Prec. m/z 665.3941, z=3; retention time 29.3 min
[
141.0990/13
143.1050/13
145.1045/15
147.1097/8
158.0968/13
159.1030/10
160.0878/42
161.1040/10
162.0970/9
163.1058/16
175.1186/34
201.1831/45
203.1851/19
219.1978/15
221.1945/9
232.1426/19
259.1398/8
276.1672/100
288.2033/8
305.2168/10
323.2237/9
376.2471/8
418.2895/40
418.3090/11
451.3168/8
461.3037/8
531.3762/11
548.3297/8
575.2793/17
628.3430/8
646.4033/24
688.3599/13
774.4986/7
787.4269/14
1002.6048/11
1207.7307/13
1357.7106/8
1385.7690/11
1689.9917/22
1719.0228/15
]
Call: (itraq8)-LIDK(itraq8)EVISPDTR
Confidence: almost certain, 99%
Could also be: none in contention
Formula: C74[13C]14H152N22[15N]2O27 | Error: -3.2 ppm | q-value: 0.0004 | Taxon: Mus musculus | Neutral mass: 1993.160 Da | Order not shown by the fragments: K4-E5, S8-D10
Labelled peaks: 175.1186: y1; 276.1672: y2; 575.2793: y5; 688.3599: y6; 787.4269: y7; 418.2895: b1; 531.3762: b2; 646.4033: b3; 1207.7307: b5; 1719.0228: b10; 259.1398: y2-NH3; 548.3297: int(DK(itraq8)); 774.4986: int(K(itraq8)EVI)

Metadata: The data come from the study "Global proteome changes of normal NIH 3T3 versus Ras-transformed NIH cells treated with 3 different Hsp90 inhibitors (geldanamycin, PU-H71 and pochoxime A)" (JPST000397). Sampled organism(s): Mus musculus. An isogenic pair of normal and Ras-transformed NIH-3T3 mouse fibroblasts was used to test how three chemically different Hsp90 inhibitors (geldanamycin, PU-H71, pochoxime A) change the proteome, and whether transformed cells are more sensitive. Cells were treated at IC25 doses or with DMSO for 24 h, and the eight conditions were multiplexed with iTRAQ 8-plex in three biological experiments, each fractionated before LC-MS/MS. Recorded for this sample: material: cultured fibroblast cells; time: 24 h treatment; medium: DMEM with 10% fetal bovine serum; mixed in run: normal NIH-3T3 and Ras-transformed NIH-3T3 cells treated with vehicle (DMSO), geldanamycin, PU-H71 or pochoxime A. The protein sample was treated with trypsin for digestion. These spectra were measured on TripleTOF 5600.